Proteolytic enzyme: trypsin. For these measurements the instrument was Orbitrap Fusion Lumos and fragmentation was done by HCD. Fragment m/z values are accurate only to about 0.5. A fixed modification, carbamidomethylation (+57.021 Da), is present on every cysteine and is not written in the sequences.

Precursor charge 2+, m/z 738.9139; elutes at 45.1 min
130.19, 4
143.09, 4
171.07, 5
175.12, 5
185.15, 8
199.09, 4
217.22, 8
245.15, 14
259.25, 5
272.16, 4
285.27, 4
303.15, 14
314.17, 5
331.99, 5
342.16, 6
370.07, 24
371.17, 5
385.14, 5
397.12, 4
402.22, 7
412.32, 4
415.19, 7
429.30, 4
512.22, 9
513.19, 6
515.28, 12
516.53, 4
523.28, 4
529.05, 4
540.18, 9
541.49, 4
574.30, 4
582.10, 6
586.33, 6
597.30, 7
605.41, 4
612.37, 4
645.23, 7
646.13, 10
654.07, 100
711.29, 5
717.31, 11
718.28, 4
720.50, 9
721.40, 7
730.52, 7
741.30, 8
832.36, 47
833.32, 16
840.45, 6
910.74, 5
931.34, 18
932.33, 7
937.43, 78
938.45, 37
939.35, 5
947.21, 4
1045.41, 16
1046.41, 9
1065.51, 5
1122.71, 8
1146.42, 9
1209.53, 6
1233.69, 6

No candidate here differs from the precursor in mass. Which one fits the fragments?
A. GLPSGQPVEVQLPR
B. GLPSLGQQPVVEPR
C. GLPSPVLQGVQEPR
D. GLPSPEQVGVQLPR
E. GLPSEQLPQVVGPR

A, sequence GLPSGQPVEVQLPR. Matched b and y ions: 16 for A, 8 for B, 9 for C, 10 for D and 8 for E.

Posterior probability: 99%
Peak annotations:
a2	143.09
b2	171.07
y1	175.12
y2	272.16
y3	385.14
a6	512.22
b6-NH3	523.28
b6	540.18
y11^2	605.41
y5	612.37
y12^2	654.07
y6	741.30
y7	840.45
y8	937.43
y8 iso1	938.45
y9	1065.51
y10	1122.71
y11	1209.53